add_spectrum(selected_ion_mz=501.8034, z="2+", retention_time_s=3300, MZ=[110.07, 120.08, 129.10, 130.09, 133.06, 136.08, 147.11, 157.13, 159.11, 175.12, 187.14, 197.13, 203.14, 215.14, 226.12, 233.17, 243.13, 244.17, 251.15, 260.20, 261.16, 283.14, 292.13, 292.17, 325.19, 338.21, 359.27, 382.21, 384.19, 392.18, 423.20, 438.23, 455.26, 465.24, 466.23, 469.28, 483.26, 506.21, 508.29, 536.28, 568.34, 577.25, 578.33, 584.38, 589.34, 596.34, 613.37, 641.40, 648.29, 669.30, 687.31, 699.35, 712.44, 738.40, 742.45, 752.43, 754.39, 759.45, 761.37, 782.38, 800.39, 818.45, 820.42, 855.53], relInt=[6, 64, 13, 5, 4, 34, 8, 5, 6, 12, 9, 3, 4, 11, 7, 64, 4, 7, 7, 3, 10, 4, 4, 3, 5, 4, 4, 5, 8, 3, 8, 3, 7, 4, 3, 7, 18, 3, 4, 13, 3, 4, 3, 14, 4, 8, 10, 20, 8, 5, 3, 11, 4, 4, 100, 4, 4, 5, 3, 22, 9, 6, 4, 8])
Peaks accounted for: 147.11 = y1 +K, 260.20 = y2 +I, 359.27 = y3 +V, 244.17 = y4++ +Q, 584.38 = y5 +P, 641.40 = y6 +G, 742.45 = y7 +T, 855.53 = y8 +I, 261.16 = b2 +FI, 129.10 = y1-H2O, 130.09 = y1-NH3, 233.17 = a2, 187.14 = internal IT-CO, 197.13 = internal IT-H2O, 215.14 = internal IT, 226.12 = internal PQ, 283.14 = internal GPQ, 325.19 = internal PQV, 382.21 = internal GPQV, 384.19 = internal TGPQ, 120.08 = imm F
Proposed sequence: FITGPQVIK 99%
Modifications: none | Molecular formula: C48H79N11O12 | Calculated mass: 1001.5910 Da | Error: +1.3 ppm | Intensity explained: 56% | Cleavages seen: 8 of 8 | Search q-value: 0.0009 | Measured neutral mass: 1001.592 Da | Specificity: one end was not made by the enzyme

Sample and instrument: The digestion used trypsin. Spectrometer: Orbitrap Exploris 480.